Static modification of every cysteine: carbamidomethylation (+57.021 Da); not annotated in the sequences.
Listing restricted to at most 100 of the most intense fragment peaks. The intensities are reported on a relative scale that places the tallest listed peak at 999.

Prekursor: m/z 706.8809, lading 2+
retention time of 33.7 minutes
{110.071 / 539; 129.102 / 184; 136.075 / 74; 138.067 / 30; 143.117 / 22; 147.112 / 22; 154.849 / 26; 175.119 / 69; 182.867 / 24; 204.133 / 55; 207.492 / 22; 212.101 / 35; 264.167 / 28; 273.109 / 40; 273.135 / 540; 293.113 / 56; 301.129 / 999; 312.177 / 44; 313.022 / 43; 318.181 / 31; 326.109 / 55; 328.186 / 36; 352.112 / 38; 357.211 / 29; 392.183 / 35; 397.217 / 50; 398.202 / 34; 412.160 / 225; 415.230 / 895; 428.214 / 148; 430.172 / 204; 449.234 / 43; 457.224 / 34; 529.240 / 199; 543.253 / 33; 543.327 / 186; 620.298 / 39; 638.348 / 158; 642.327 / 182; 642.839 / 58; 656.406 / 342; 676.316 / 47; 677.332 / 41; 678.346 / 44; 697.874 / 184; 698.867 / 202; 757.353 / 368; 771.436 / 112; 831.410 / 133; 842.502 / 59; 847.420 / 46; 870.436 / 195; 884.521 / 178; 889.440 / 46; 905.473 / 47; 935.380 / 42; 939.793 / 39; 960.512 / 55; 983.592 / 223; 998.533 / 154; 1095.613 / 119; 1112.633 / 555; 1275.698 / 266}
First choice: HYEVLDLKPNGK (almost certain)
Modifications: none
Elemental formula: C64H101N17O19
Calculated monoisotopic mass: 1411.7460 Da
Precursor neutral mass: 1411.747 Da
Residues the ladder does not order: none
Fragment assignments: Imm-H = 110.071, y1-H2O+ = 129.102, Imm-Y = 136.075, y1+ = 147.112, y2+ = 204.133, a2+ = 273.135, int(YE) = 293.113, b2+ = 301.129, y3+ = 318.181, int(VLD) = 328.186, int(DLK) = 357.211, int(YEV) = 392.183, y4-H2O+ = 397.217, y4-NH3+ = 398.202, b3-H2O+ = 412.160, y4+ = 415.230, b3+ = 430.172, b4+ = 529.240, y5+ = 543.327, y11++ = 638.348, b5+ = 642.327, y6+ = 656.406, precursor-H2O++ = 697.874, b6+ = 757.353, y7+ = 771.436, b7+ = 870.436, y8+ = 884.521, y9+ = 983.592, b8+ = 998.533, y10-NH3+ = 1095.613, y10+ = 1112.633, y11+ = 1275.698

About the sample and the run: The biological source of the sample is Homo sapiens. Ions fragmented via HCD.